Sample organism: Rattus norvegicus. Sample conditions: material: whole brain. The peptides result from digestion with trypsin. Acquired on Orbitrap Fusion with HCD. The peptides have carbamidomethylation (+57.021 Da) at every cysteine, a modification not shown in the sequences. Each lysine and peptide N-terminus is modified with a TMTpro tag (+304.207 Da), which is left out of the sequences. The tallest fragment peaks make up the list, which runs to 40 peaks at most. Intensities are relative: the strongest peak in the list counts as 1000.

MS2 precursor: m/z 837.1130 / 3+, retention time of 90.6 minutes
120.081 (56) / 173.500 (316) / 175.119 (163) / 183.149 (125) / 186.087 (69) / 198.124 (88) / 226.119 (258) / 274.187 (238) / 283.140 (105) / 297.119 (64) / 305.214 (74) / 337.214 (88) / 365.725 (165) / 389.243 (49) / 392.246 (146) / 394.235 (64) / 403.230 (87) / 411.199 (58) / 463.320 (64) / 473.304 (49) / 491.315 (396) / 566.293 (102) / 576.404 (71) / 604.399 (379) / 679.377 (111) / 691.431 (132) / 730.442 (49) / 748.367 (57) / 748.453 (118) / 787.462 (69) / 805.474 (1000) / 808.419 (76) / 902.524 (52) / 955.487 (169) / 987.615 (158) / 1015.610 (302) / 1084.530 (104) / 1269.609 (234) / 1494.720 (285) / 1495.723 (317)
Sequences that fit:
  SVLSGGPLPQGQEFELYEVR: 99%
Mods: only the fixed ones
Molecular formula: C107[13C]7H178N26[15N]2O35
Calculated mass: 2508.3185 Da
Bond coverage: 17 of 19
Protein's organism: Rattus norvegicus
Peak labels:
y1+: 175.119
y2+: 274.187
y3+: 403.230
y4+: 566.293
y5+: 679.377
y6+: 808.419
y7+: 955.487
y8+: 1084.530
y10+: 1269.609
y12+: 1494.720
b1+: 392.246
b2+: 491.315
b3+: 604.399
b4+: 691.431
b5+: 748.453
b6+: 805.474
b7+: 902.524
b8+: 1015.610
b2-H2O+: 473.304
b5-H2O+: 730.442
b6-H2O+: 787.462
a2+: 463.320
a3+: 576.404
a8+: 987.615
QG internal: 186.087
PQ-CO internal: 198.124
PQ internal: 226.119
PQG internal: 283.140
PQGQ internal: 411.199
imm F: 120.081
intact tag: 305.214
y12+ isotope: 1495.723